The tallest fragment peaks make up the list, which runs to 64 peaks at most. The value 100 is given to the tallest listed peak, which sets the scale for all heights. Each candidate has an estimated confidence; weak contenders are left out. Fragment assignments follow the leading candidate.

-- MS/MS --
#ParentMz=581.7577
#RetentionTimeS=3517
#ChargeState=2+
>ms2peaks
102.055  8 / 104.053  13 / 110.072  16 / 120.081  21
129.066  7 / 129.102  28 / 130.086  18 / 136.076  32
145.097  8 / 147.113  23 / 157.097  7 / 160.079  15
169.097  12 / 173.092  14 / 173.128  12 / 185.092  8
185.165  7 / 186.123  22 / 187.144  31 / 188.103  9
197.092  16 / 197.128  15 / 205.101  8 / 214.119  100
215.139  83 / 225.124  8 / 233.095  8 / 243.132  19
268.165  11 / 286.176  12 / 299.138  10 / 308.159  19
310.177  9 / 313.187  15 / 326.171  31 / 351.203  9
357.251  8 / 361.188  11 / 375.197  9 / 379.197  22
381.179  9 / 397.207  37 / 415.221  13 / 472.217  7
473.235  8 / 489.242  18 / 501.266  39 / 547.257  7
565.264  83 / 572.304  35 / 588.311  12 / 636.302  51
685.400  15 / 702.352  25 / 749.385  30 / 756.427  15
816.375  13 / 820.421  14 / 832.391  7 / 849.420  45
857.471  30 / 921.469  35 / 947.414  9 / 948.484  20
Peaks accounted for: y1 +K 147.11 | y2 +Y 310.18 | y3 +Y 473.24 | y4 +V 572.30 | y6 +DE 816.38 | y7 +M 947.41 | y1-H2O 129.10 | y1-NH3 130.09 | a2 188.10 | E immonium 102.06 | M immonium 104.05 | Y immonium 136.08
Best hit: NTMDEVYYK
Confidence: 0.90
Mods: none; Chemical formula: C51H75N11O18S; Monoisotopic mass: 1161.5012 Da; Mass error: -0.3 ppm; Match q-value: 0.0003; Order not fixed by the main ion series: N1-T2, D4-E5

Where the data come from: Digestion was done with trypsin. The experiment used HCD for fragmentation.